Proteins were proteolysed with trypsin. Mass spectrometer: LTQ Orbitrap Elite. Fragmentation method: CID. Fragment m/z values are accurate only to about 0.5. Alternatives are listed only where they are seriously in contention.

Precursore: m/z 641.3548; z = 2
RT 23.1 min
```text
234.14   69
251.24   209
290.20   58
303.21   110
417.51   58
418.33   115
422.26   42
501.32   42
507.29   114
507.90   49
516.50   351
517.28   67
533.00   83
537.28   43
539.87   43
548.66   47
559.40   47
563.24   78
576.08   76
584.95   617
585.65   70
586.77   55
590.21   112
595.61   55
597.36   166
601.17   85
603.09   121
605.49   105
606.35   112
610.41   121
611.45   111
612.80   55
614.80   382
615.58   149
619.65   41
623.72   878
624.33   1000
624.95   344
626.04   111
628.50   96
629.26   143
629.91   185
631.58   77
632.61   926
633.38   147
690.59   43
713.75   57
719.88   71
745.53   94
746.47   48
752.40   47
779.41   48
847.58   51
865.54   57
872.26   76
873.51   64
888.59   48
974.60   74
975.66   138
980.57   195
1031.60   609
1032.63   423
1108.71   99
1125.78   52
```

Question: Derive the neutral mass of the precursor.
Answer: The expression (m/z − 1.00728) × 2 evaluates to 1280.695 Da.

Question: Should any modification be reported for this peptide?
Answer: No modification to report.

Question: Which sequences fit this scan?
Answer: {"LHGTQNTINKR": 0.99}

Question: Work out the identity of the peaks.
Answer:
mz,ion
632.61,parent-H2O++
584.95,y10++
1031.60,y9
1032.63,y9 M+1
516.50,y9++
251.24,b2
507.29,y9-H2O++
303.21,y2
745.53,y6
631.58,y5
974.60,y8
873.51,y7
290.20,b3-H2O
865.54,b8
847.58,b8-H2O
746.47,y6 M+1
752.40,b7
537.28,b5

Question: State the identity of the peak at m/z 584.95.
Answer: m/z 584.95 = y10++; the last 10 residues (HGTQNTINKR), charge 2+.

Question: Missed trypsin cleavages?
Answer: 1 skipped, after K10.